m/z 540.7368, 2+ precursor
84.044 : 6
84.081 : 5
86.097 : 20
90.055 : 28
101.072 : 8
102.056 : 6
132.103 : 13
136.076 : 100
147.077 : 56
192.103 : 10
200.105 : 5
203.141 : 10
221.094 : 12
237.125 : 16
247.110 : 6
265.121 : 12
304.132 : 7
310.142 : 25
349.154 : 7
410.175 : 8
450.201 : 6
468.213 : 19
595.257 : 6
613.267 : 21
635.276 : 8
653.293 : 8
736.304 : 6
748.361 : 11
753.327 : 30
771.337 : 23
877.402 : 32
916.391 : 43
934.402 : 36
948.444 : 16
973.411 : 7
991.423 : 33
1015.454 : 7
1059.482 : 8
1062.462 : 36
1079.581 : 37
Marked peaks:
ion	m/z
y1	90.055
y2	147.077
y3	310.142
y5	468.213
y7	653.293
b2	265.121
b5	613.267
b7	771.337
b8	934.402
b9	991.423
y5-18	450.201
b2-18	247.110
b3-18	410.175
b5-18	595.257
b7-18	753.327
b8-18	916.391
b9-18	973.411
a2	237.125
YG internal	221.094
YGQ internal	349.154
Q-17 immonium	84.044
Q immonium	101.072
Y immonium	136.076
Proposed peptides:
  YTYGQGTYGA: very high
PTMs: none | Calculated mass: 1079.4560 Da | Source protein: Probable ATP-dependent RNA helicase DDX17 (DDX17, Q92841)

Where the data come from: Derived from Homo sapiens. The sample: run type: fraction series; strain: SK-N-MC expressing HLA-A*02:01; material: cells; health: Ewing sarcoma; treatment: untreated; extract: HLA class I peptides (bb7.2 immunoprecipitation); fraction: 1. There was no protease digestion in this experiment. Instrument used: Orbitrap Fusion.